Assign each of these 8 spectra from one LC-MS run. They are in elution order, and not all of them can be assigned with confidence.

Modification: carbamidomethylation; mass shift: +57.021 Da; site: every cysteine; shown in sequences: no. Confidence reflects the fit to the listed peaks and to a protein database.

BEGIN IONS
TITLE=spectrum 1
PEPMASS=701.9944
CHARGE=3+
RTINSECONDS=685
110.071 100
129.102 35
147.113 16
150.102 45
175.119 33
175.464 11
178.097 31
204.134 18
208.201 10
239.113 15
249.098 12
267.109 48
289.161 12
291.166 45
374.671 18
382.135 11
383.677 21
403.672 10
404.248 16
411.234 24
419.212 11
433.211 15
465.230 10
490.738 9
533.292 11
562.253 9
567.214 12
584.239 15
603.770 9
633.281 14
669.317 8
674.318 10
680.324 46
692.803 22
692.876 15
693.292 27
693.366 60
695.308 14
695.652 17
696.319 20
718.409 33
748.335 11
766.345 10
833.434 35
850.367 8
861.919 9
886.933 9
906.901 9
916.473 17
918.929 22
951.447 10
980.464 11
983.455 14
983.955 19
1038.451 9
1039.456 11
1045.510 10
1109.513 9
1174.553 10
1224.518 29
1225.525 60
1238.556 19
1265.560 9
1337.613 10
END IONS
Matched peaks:
| m/z | ion |
|---|---|
| 110.071 | Imm-H |
| 129.102 | y1-H2O |
| 147.113 | y1 |
| 204.134 | y2 |
| 239.113 | a2 |
| 249.098 | b2-H2O |
| 267.109 | b2 |
| 291.166 | y3 |
| 374.671 | b7-H2O^2+ |
| 382.135 | b3 |
| 383.677 | b7^2+ |
| 404.248 | y4 |
| 433.211 | b8^2+ |
| 490.738 | y9^2+ |
| 533.292 | y5 |
| 562.253 | b10^2+ |
| 567.214 | b5 |
| 669.317 | y12^2+ |
| 680.324 | precursor-CH4SO^3+ |
| 695.308 | b6 |
| 695.652 | precursor-H2O^3+ |
| 696.319 | y13-NH3^2+ |
| 718.409 | y7 |
| 748.335 | b7-H2O |
| 766.345 | b7 |
| 833.434 | y8 |
| 850.367 | b15^2+ |
| 886.933 | y17-CH4SO^2+ |
| 906.901 | b16^2+ |
| 916.473 | y9-CH4SO |
| 918.929 | y17^2+ |
| 980.464 | y9 |
| 983.455 | y18^2+ |
| 983.955 | y18^2+ iso1 |
| 1045.510 | y10-CH4SO |
| 1109.513 | y10 |
| 1174.553 | y11-CH4SO |
| 1238.556 | y11 |
| 1337.613 | y12 |
Plausible peptides:
1. HEDANKAVEEM[Oxidation]N[Deamidated]GKEISGK isolated at M+1 | good
Molecular formula: C85H139N25O35S; Theoretical neutral mass: 2101.9586 Da; Cleavages seen: 16 of 18; Protein match: Polyadenylate-binding protein 4 (PABPC4, Q13310); Protein positions: 241-259; Order taken from the database: A4-N5, G13-K14

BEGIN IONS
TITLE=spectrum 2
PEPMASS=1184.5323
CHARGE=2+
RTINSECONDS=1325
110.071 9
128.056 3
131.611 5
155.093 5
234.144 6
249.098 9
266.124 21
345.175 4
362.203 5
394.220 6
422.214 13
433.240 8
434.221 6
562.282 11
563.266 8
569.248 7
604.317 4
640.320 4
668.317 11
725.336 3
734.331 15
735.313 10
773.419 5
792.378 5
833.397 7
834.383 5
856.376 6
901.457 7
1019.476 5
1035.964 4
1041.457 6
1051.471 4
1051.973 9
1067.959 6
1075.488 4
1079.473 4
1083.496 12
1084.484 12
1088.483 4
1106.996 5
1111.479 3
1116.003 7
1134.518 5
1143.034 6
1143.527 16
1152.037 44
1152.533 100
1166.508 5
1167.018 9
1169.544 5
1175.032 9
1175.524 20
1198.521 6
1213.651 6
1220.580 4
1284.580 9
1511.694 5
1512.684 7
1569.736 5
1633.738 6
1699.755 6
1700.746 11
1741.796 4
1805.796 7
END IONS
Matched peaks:
| m/z | ion |
|---|---|
| 110.071 | Imm-H |
| 234.144 | y2 |
| 249.098 | b2-NH3 |
| 266.124 | b2 |
| 345.175 | y3-NH3 |
| 362.203 | y3 |
| 394.220 | a4 |
| 422.214 | b4 |
| 433.240 | y4 |
| 562.282 | y5 |
| 569.248 | b5 |
| 604.317 | b6-CH4SO |
| 640.320 | a6 |
| 668.317 | b6 |
| 725.336 | b7 |
| 734.331 | y7 |
| 792.378 | b8-CH4SO |
| 833.397 | y8 |
| 856.376 | b8 |
| 1019.476 | y20-CH4SO^2+ |
| 1041.457 | b10 |
| 1051.471 | y20^2+ |
| 1051.973 | y20^2+ iso1 |
| 1083.496 | y10 |
| 1106.996 | y21-NH3^2+ |
| 1152.037 | precursor-CH4SO^2+ |
| 1152.533 | b11-NH3 |
| 1169.544 | b11 |
| 1175.032 | precursor-H2O^2+ |
| 1175.524 | precursor-NH3^2+ |
| 1198.521 | y11 |
| 1220.580 | b12-CH4SO |
| 1284.580 | b12 |
| 1511.694 | y14 |
| 1569.736 | b15-CH4SO |
| 1633.738 | b15 |
| 1699.755 | y16 |
| 1700.746 | y16 iso1 |
| 1741.796 | b17-CH4SO |
| 1805.796 | b17 |
Plausible peptides:
1. HQGVM[Oxidation]VGMGQKDSYVGDEAQSK isolated at M+1 | speculative
2. HQGVM[Oxidation]VGMGQKDSYVGDEAQ[Deamidated]SK | speculative
The extra dalton could be deamidation or an isotope peak.

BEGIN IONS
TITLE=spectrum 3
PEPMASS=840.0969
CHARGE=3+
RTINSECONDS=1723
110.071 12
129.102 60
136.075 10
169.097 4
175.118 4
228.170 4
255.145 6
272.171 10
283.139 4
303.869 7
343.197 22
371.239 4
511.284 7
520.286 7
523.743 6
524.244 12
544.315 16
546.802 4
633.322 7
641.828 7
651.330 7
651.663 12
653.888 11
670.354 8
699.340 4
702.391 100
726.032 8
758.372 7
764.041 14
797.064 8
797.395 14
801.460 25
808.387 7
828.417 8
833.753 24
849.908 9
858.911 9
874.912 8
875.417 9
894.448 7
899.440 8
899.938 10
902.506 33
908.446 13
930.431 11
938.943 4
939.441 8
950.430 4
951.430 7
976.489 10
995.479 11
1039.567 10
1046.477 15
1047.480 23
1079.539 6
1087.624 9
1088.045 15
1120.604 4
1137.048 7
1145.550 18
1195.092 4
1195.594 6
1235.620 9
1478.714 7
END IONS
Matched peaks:
| m/z | ion |
|---|---|
| 110.071 | Imm-H |
| 136.075 | Imm-Y |
| 169.097 | internal PA |
| 175.118 | y1 |
| 228.170 | b2 |
| 255.145 | y2-NH3 |
| 272.171 | y2 |
| 343.197 | b3 |
| 371.239 | y3 |
| 511.284 | b5-NH3 |
| 520.286 | y9^2+ |
| 633.322 | y11-NH3^2+ |
| 641.828 | y11^2+ |
| 699.340 | y12^2+ |
| 702.391 | y6 |
| 764.041 | y20^3+ |
| 797.064 | y21^3+ |
| 797.395 | y21^3+ iso1 |
| 801.460 | y7 |
| 808.387 | b14^2+ |
| 833.753 | precursor-H2O^3+ |
| 849.908 | b15-H2O^2+ |
| 858.911 | b15^2+ |
| 874.912 | y15^2+ |
| 875.417 | y15^2+ iso1 |
| 899.440 | b16-H2O^2+ |
| 899.938 | b16-NH3^2+ |
| 902.506 | y8 |
| 908.446 | b16^2+ |
| 930.431 | y16-NH3^2+ |
| 938.943 | y16^2+ |
| 939.441 | y16^2+ iso1 |
| 995.479 | y17^2+ |
| 1039.567 | y9 |
| 1079.539 | y19-NH3^2+ |
| 1088.045 | y19^2+ |
| 1120.604 | b10 |
| 1137.048 | y20-NH3^2+ |
| 1145.550 | y20^2+ |
| 1195.092 | y21^2+ |
| 1195.594 | y21^2+ iso1 |
| 1235.620 | b11 |
| 1478.714 | b13 |
Plausible peptides:
1. KVN[Deamidated]GKIQSTYDQDHTVPAYVPR isolated at M+1 | good
Molecular formula: C111H173N31O36; Theoretical neutral mass: 2516.2660 Da; Cleavages seen: 15 of 21; Protein match: Target of Nesh-SH3 (ABI3BP, Q7Z7G0); Protein positions: 217-238; Order taken from the database: G4-K5, S8-Y10, Q12-D13, P17-Y19

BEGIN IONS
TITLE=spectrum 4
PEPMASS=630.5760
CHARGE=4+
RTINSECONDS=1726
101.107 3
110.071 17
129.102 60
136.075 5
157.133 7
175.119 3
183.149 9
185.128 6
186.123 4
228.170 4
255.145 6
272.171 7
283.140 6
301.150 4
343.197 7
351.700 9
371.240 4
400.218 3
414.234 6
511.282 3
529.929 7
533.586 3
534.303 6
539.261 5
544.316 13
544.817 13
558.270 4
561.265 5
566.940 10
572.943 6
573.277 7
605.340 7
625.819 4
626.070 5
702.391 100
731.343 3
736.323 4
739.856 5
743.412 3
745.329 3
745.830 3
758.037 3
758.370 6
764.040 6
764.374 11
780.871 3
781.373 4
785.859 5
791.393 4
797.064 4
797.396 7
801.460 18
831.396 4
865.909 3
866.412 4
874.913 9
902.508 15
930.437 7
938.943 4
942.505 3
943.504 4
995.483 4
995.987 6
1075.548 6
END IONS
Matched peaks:
| m/z | ion |
|---|---|
| 101.107 | a1 |
| 110.071 | Imm-H |
| 136.075 | Imm-Y |
| 175.119 | y1 |
| 186.123 | y3^2+ |
| 228.170 | b2 |
| 255.145 | y2-NH3 |
| 272.171 | y2 |
| 301.150 | internal N[Deamidated]GK |
| 343.197 | b3 |
| 351.700 | y6^2+ |
| 371.240 | y3 |
| 400.218 | b4 |
| 414.234 | internal N[Deamidated]GKI |
| 511.282 | b5-NH3 |
| 534.303 | y4 |
| 539.261 | b14^3+ |
| 572.943 | b15^3+ |
| 573.277 | b15^3+ iso1 |
| 605.340 | y5 |
| 625.819 | precursor-NH3^4+ |
| 626.070 | precursor-NH3^4+ iso1 |
| 702.391 | y6 |
| 731.343 | b13-NH3^2+ |
| 739.856 | b13^2+ |
| 764.040 | y20^3+ |
| 764.374 | y20^3+ iso1 |
| 780.871 | y13^2+ |
| 781.373 | y13^2+ iso1 |
| 797.064 | y21^3+ |
| 797.396 | y21^3+ iso1 |
| 801.460 | y7 |
| 831.396 | y14^2+ |
| 865.909 | y15-H2O^2+ |
| 866.412 | y15-H2O^2+ iso1 |
| 874.913 | y15^2+ |
| 902.508 | y8 |
| 930.437 | y16-NH3^2+ |
| 938.943 | y16^2+ |
| 995.483 | y17^2+ |
| 995.987 | y17^2+ iso1 |
Plausible peptides:
1. KVN[Deamidated]GKIQSTYDQDHTVPAYVPR isolated at M+2 | good
Molecular formula: C111H173N31O36; Theoretical neutral mass: 2516.2660 Da; Cleavages seen: 18 of 21; Protein match: Target of Nesh-SH3 (ABI3BP, Q7Z7G0); Protein positions: 217-238; Order taken from the database: Y10-D13

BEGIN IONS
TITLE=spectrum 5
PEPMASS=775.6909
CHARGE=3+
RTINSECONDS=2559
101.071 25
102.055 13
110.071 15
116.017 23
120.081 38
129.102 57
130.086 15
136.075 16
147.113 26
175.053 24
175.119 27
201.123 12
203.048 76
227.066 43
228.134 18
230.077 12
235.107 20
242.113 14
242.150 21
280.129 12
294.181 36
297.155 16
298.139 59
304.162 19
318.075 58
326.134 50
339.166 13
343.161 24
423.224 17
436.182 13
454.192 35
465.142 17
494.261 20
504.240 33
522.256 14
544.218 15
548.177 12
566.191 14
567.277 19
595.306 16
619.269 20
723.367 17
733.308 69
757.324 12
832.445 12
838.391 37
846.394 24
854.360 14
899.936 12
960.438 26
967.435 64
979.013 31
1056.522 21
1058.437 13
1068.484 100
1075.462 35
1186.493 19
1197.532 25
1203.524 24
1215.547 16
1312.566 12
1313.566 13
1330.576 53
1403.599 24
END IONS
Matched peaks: -
Plausible peptides: no peptide assigned

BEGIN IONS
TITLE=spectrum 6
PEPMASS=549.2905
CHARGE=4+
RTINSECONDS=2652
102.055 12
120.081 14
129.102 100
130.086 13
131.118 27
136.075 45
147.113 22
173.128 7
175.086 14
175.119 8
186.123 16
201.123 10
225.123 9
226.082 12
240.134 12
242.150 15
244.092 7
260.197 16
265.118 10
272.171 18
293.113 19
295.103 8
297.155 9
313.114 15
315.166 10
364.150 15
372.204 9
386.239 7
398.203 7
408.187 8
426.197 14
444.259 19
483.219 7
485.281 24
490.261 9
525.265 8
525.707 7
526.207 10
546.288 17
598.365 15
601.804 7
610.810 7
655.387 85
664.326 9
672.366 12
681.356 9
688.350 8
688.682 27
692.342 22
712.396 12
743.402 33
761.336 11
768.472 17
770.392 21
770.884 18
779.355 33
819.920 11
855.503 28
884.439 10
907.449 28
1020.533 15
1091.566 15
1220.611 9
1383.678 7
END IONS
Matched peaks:
| m/z | ion |
|---|---|
| 102.055 | Imm-E |
| 129.102 | y1-H2O |
| 130.086 | y1-NH3 |
| 136.075 | Imm-Y |
| 147.113 | y1 |
| 186.123 | internal GK |
| 225.123 | b2-NH3 |
| 242.150 | b2 |
| 260.197 | y2 |
| 265.118 | internal YE-CO |
| 293.113 | internal YE |
| 297.155 | internal GKE-H2O |
| 315.166 | internal GKE |
| 364.150 | internal YEA |
| 444.259 | y3-H2O |
| 546.288 | y9^2+ |
| 601.804 | y10-H2O^2+ |
| 610.810 | y10^2+ |
| 664.326 | y5 |
| 692.342 | y11^2+ |
| 712.396 | b7 |
| 770.392 | y13^2+ |
| 779.355 | y6 |
| 819.920 | y14^2+ |
| 884.439 | y15^2+ |
| 907.449 | y7 |
| 1020.533 | y8 |
| 1091.566 | y9 |
| 1220.611 | y10 |
| 1383.678 | y11 |
Plausible peptides:
1. LQGKEVGVYEALKDDSW[Oxidation]LK | fair

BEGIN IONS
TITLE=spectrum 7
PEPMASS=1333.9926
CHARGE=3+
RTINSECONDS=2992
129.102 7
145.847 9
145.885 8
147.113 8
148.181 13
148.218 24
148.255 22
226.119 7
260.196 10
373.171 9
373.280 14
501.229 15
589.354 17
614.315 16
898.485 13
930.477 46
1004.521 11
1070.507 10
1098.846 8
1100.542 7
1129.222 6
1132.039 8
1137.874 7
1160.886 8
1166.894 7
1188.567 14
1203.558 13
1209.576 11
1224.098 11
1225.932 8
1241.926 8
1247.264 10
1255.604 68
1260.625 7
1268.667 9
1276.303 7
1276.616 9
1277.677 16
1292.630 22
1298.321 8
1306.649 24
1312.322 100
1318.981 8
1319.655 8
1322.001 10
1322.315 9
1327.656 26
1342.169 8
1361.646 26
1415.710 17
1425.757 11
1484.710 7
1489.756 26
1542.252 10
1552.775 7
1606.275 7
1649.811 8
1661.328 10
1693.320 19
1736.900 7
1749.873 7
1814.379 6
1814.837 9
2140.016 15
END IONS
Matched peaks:
| m/z | ion |
|---|---|
| 129.102 | y1-H2O |
| 147.113 | y1 |
| 226.119 | b3-H2O |
| 260.196 | y2 |
| 373.171 | b4 |
| 373.280 | y3 |
| 501.229 | b5 |
| 589.354 | y5 |
| 614.315 | b6 |
| 898.485 | y16-CH4SO^2+ |
| 930.477 | y16^2+ |
| 1070.507 | b20^2+ |
| 1132.039 | y19^2+ |
| 1224.098 | y21^2+ |
| 1255.604 | b23^2+ |
| 1260.625 | y22-CH4SO^2+ |
| 1277.677 | y11 |
| 1292.630 | y22^2+ |
| 1312.322 | precursor-CH4SO^3+ |
| 1327.656 | precursor-H2O^3+ |
| 1342.169 | y23^2+ |
| 1361.646 | b25^2+ |
| 1415.710 | b14 |
| 1425.757 | y13-CH4SO |
| 1484.710 | b27^2+ |
| 1489.756 | y13 |
| 1542.252 | y27^2+ |
| 1552.775 | b15 |
| 1649.811 | y29^2+ |
| 1661.328 | y30-CH4SO^2+ |
| 1693.320 | y30^2+ |
| 1736.900 | b17 |
| 1749.873 | y31^2+ |
| 2140.016 | b20 |
Plausible peptides:
1. ATAEQISSQTGNKVHAIQCDVRDPDM[Oxidation]VQNTVSELIK isolated at M+1 | firm
Molecular formula: C165H276N50O61S2; Theoretical neutral mass: 3997.9473 Da; Cleavages seen: 17 of 35; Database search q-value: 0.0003; Protein match: 2,4-dienoyl-CoA reductase [(3E)-enoyl-CoA-producing], mitochondrial (DECR1, Q16698); Protein positions: 98-133; Order taken from the database: A1-E4, S8-Q9, T10-K13, A16-I17, Q18-D20, V21-D23, P24-D25, M26-V27, Q28-V31, S32-E33

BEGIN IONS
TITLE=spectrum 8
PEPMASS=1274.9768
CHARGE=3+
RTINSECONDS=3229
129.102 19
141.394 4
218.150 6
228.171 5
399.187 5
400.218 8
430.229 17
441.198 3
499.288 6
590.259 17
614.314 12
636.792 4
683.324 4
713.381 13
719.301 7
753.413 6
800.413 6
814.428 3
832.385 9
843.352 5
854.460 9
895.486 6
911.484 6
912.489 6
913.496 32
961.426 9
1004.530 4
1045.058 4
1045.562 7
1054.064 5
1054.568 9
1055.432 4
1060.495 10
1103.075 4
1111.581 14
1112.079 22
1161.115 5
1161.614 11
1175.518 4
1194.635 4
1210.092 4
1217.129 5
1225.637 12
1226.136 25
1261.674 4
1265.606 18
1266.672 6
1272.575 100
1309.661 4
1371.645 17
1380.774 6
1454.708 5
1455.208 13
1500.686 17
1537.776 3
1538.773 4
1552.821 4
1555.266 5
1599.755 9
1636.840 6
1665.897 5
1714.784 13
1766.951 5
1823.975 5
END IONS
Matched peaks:
| m/z | ion |
|---|---|
| 129.102 | y1-H2O |
| 218.150 | y2 |
| 228.171 | b2 |
| 399.187 | internal PSVD |
| 400.218 | b4 |
| 430.229 | y4 |
| 441.198 | internal EVPD |
| 499.288 | b5 |
| 590.259 | y5 |
| 614.314 | b6 |
| 636.792 | y11^2+ |
| 683.324 | internal PDVELE |
| 713.381 | b7 |
| 719.301 | y6 |
| 800.413 | b8 |
| 832.385 | y7 |
| 895.486 | b9-H2O |
| 912.489 | b18^2+ |
| 913.496 | b9 |
| 961.426 | y8 |
| 1004.530 | b20^2+ |
| 1045.058 | b21-H2O^2+ |
| 1045.562 | b21-NH3^2+ |
| 1054.064 | b21^2+ |
| 1054.568 | b21^2+ iso1 |
| 1060.495 | y9 |
| 1103.075 | b22-NH3^2+ |
| 1111.581 | b22^2+ |
| 1112.079 | b22^2+ iso1 |
| 1161.115 | b23^2+ |
| 1161.614 | b23^2+ iso1 |
| 1175.518 | y10 |
| 1217.129 | b24-NH3^2+ |
| 1225.637 | b24^2+ |
| 1226.136 | b24^2+ iso1 |
| 1272.575 | y11 |
| 1371.645 | y12 |
| 1380.774 | b13 |
| 1454.708 | y27^2+ |
| 1455.208 | y27^2+ iso1 |
| 1500.686 | y13 |
| 1552.821 | b15 |
| 1599.755 | y14 |
| 1665.897 | b16 |
| 1714.784 | y15 |
| 1766.951 | b17 |
| 1823.975 | b18 |
Plausible peptides:
1. VKGDVDVSLPKLEGDLTGPSVDVEVPDVELECPDAK isolated at M+2 | firm
Molecular formula: C165H270N40O61S; Theoretical neutral mass: 3819.8976 Da; Cleavages seen: 26 of 35; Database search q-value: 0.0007; Protein match: Neuroblast differentiation-associated protein AHNAK (AHNAK, Q09666); Protein positions: 2131-2166; Order taken from the database: V1-K2, G3-D4, P10-E13, G14-D15, P19-S20, P33-D34, A35-K36

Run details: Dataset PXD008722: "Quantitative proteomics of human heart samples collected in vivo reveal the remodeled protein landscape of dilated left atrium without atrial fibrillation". Taxonomy: Homo sapiens. Sample conditions: material: right atrium biopsy; clinical group: mitral valve regurgitation; fraction: 9. The digesting enzyme was trypsin. Fragment spectra were generated by HCD and measured on Q Exactive.